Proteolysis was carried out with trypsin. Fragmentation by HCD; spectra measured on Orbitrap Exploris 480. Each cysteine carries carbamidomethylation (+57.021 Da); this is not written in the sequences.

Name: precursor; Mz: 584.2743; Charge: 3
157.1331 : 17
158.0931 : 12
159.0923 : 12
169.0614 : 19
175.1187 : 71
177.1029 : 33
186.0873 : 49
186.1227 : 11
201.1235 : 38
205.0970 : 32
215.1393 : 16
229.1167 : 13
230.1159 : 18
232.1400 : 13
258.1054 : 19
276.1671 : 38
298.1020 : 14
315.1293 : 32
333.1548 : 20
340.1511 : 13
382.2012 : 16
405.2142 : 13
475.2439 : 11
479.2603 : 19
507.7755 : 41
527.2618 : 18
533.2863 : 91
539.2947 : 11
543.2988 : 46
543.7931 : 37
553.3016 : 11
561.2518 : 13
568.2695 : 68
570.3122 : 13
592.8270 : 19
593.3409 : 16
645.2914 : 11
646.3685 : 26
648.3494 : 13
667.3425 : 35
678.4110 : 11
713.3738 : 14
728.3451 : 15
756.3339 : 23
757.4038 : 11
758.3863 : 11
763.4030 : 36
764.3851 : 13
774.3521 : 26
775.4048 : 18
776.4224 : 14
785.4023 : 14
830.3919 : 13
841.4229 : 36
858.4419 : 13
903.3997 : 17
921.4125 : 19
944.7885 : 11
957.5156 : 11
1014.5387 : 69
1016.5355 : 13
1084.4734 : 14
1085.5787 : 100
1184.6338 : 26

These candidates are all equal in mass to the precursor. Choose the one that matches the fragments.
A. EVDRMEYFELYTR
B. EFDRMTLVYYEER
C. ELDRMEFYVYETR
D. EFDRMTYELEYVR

Final answer: C, ELDRMEFYVYETR. Counting the matched b and y ions gives 3 for A, 2 for B, 10 for C and 2 for D.

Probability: 0.99
Annotated peaks: 158.0931 is y_1-17 | 175.1187 is y_1 | 215.1393 is a_2 | 276.1671 is y_2 | 340.1511 is b_3-18 | 405.2142 is y_3 | 568.2695 is y_4 | 645.2914 is b_5 | 667.3425 is y_5 | 756.3339 is b_6-18 | 774.3521 is b_6 | 830.3919 is y_6 | 903.3997 is b_7-18 | 921.4125 is b_7 | 1084.4734 is b_8